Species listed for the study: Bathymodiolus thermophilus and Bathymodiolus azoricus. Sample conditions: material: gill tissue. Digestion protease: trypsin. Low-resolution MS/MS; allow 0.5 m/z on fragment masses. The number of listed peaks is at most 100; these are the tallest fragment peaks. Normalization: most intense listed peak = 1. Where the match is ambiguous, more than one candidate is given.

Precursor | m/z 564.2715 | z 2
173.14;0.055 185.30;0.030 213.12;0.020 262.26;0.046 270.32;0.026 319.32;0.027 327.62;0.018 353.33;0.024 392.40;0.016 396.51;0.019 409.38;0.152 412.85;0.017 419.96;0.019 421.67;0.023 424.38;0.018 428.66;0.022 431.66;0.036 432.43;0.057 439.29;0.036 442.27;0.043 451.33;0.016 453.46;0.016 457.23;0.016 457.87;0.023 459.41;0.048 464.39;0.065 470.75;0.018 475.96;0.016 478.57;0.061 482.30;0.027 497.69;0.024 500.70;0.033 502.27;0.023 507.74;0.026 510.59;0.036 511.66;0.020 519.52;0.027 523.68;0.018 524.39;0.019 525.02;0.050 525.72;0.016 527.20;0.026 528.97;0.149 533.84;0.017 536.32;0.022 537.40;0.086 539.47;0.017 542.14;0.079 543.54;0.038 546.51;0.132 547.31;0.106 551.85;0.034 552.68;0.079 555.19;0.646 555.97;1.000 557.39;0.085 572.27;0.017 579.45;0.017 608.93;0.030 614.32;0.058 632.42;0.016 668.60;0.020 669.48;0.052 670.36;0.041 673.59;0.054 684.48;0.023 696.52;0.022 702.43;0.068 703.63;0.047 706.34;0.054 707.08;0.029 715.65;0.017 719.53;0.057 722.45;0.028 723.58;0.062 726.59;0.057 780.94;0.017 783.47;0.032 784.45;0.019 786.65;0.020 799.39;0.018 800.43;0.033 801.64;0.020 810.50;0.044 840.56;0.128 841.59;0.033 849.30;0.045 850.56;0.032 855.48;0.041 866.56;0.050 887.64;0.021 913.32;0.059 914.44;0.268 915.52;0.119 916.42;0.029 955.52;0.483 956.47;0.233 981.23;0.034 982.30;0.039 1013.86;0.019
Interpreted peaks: [(555.19, "prec-H2O++"), (955.52, "y8+"), (956.47, "y8+ 13C"), (409.38, "y3+"), (528.97, "y9++"), (840.56, "y7+"), (702.43, "b7-NH3+"), (719.53, "b7+"), (173.14, "b2+"), (669.48, "y5+"), (866.56, "b8+"), (459.41, "b5+"), (262.26, "y2+"), (442.27, "b5-NH3+"), (841.59, "y7+ 13C"), (783.47, "y6+"), (270.32, "b3-H2O+"), (784.45, "y6+ 13C")]
Sequences that fit:
  ATDGNLFFDK	0.99
PTMs: none | Elemental formula: C51H74N12O17 | Precursor mass error: -0.9 ppm | Matched intensity: 36% | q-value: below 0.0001 | Order taken from the database: L6-F7, D9-K10